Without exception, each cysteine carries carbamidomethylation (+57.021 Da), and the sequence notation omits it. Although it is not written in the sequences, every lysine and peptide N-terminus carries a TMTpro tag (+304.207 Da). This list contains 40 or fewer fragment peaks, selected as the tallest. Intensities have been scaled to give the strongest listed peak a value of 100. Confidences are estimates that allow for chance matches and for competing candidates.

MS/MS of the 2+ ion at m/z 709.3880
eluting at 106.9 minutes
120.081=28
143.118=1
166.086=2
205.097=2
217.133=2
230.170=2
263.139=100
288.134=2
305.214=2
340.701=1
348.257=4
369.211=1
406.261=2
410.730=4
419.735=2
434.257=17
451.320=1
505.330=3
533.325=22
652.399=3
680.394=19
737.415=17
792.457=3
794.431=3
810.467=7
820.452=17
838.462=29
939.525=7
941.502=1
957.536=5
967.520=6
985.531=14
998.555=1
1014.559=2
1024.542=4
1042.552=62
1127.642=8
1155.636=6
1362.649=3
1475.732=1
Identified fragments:
ion	m/z
F immonium	120.081
y1	166.086
internal FG	205.097
y2	263.139
whole tag	305.214
a1	406.261
b1	434.257
a2	505.330
b2	533.325
a3	652.399
b3	680.394
b4	737.415
a5	810.467
b5-H2O	820.452
b5	838.462
a6	957.536
b6-H2O	967.520
b6	985.531
a7	1014.559
b7-H2O	1024.542
b7	1042.552
a8	1127.642
b8	1155.636
Top hit: EVFGTFGIPF (near certain)
Modified residues: only the fixed ones; Elemental formula: C64[13C]7H101N11[15N]2O17; Calculated monoisotopic mass: 1416.7614 Da; Backbone bonds with an ion: 9 of 9; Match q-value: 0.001; From protein: Ubiquitin carboxyl-terminal hydrolase 7 (Usp7, Q4VSI4); Protein positions: 999-1008; Species: Rattus norvegicus; Measured neutral mass: 1416.761 Da; Cleavage: one end was not made by the enzyme; Order not shown by the fragments: none

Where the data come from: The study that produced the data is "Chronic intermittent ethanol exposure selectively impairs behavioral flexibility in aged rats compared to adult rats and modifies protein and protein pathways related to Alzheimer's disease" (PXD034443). The sample is from Rattus norvegicus. Recorded for this sample: material: hippocampus; time: aged (70 weeks old at start); tmt mix: ethanol gavage and water gavage rats; fraction: 12. Proteins were subjected to digestion with trypsin. Note that the instrument was Q Exactive HF.